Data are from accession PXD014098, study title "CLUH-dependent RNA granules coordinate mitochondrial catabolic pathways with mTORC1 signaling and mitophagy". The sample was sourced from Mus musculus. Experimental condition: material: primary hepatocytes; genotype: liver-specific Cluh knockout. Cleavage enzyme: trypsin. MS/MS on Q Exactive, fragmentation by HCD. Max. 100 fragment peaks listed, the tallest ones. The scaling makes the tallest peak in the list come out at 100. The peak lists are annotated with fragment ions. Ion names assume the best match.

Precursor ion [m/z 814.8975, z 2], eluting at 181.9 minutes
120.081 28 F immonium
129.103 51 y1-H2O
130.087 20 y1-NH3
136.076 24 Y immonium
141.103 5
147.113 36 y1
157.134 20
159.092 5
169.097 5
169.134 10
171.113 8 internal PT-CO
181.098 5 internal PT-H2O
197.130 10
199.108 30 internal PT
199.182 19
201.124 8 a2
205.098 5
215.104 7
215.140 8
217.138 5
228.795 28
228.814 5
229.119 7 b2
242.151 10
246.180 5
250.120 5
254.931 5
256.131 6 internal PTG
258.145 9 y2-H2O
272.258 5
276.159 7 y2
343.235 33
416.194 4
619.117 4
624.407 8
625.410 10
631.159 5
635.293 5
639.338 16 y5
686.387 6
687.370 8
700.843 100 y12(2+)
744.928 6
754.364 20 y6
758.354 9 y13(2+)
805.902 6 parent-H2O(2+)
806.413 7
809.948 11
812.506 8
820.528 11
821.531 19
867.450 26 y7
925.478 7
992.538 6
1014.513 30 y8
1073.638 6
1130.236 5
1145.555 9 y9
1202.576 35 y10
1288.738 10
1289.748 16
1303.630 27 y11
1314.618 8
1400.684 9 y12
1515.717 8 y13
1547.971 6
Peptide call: LDPTGMFLN(+0.98)SYLEK, 99%
Modified residues: deamidation on N9; Molecular formula: C74H113N15O24S; Calculated mass: 1627.7804 Da; Mass error: +0.1 ppm; Share of listed intensity explained: 59%; Cleavages seen: 11 of 13; Protein match: L-gulonolactone oxidase (Gulo, P58710); Position in protein: 424-437; Measured neutral mass: 1627.780 Da